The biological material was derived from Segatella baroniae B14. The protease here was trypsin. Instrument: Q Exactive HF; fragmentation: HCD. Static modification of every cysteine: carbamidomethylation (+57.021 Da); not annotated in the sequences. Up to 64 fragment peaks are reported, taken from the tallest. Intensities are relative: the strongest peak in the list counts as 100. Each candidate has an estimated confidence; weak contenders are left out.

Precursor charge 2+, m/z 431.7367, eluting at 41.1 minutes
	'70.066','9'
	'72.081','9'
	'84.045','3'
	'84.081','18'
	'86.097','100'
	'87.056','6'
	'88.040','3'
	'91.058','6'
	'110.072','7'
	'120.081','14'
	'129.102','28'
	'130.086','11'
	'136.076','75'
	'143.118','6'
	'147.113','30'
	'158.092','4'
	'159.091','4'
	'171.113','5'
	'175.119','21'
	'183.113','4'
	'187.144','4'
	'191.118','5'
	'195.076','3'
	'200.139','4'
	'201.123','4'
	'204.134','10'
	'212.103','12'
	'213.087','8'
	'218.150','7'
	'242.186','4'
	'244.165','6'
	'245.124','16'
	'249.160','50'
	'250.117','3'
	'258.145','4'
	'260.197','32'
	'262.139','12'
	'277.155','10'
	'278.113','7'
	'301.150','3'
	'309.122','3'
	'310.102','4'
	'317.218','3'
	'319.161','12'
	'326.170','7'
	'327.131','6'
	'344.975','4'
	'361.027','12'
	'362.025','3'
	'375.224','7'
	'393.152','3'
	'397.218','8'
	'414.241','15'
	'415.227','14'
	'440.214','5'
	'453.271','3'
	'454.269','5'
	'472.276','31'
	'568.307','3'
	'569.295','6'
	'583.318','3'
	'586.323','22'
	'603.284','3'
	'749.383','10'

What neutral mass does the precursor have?
The m/z less the proton mass (1.00728), all multiplied by 2, is 861.459 Da.

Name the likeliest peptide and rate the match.
1. LYNPDLK - 0.99

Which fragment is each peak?
70.07 imm(P), 84.08 imm(K-17), 86.10 imm(L/I), 87.06 imm(N), 88.04 imm(D), 129.10 y1-18, 130.09 y1-17, 136.08 imm(Y), 147.11 y1, 212.10 internal NP, 213.09 internal PD, 242.19 y2-18, 249.16 a2, 250.12 internal YN-28, 260.20 y2, 277.16 b2, 278.11 internal YN, 326.17 internal PDL, 327.13 internal NPD, 375.22 y3, 440.21 internal NPDL, 454.27 y4-18, 472.28 y4, 568.31 y5-18, 569.30 y5-17, 586.32 y5, 749.38 y6

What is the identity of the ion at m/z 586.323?
The peak at m/z 586.323 is the ion y5, which here means the last 5 residues (NPDLK), charge 1+.

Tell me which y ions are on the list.
y1, y2, y3, y4, y5 and y6.

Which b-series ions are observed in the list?
b2.

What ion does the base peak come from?
That's imm(L/I) at m/z 86.097, in other words the immonium ion of leucine or isoleucine.